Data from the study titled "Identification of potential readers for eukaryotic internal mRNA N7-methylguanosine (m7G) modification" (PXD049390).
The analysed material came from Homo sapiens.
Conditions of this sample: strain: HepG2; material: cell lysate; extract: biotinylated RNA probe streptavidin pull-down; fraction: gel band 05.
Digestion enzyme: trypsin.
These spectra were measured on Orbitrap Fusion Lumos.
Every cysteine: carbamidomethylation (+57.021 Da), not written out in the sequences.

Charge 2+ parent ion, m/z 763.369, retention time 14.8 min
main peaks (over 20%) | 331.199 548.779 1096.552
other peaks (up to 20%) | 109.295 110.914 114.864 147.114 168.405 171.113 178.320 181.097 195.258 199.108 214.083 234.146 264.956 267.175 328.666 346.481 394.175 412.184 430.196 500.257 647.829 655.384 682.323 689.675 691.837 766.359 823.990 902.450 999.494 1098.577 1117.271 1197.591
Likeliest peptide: GSSPTPPCSPVQPSK
Match probability: 99%
Modifications: only the fixed ones; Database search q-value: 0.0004; Neutral mass: 1524.723 Da; Order not fixed by the main ion series: G1-S3, C8-S9, P10-Q12
Matched peaks: {"147.114": "y1", "171.113": "internal-PT-CO", "181.097": "internal-PT-H2O", "199.108": "internal-PT", "214.083": "b3-H2O", "234.146": "y2", "331.199": "y3", "412.184": "b5-H2O", "430.196": "b5", "500.257": "y9^2", "548.779": "y10^2", "647.829": "y12^2", "655.384": "y6", "902.450": "y8", "999.494": "y9", "1096.552": "y10", "1197.591": "y11"}